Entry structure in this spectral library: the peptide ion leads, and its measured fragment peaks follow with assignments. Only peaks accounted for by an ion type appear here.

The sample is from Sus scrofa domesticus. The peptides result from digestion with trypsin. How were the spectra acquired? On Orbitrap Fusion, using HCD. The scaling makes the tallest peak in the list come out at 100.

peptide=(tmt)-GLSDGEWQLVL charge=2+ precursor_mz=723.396
101.071; 5 imm Q
159.091; 53 imm W
230.170; 16 cleaved tag
315.145; 8 internal WQ
400.275; 5 b2
487.307; 5 b3
602.334; 16 b4
659.355; 9 b5
760.402; 14 a6
770.388; 5 b6-H2O
788.397; 100 b6
946.481; 6 a7
974.476; 19 b7
1074.538; 4 a8
1102.532; 15 b8
Conf.: very strong

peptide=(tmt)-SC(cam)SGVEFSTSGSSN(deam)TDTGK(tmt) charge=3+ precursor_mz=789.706
102.055; 7 imm E
120.080; 49 imm F
230.170; 33 cleaved tag
317.202; 6 b1
376.275; 19 y1
433.296; 42 y2
477.234; 6 b2
534.344; 43 y3
621.285; 41 b4
649.370; 43 y4
692.358; 18 a5
720.353; 56 b5
750.418; 30 y5
821.402; 8 a6
849.395; 100 b6
865.445; 26 y6
952.476; 17 y7
968.467; 6 a7
996.463; 27 b7
1039.511; 7 y8
1065.488; 9 b8-H2O
1083.494; 10 b8
1096.529; 10 y9
Conf.: very strong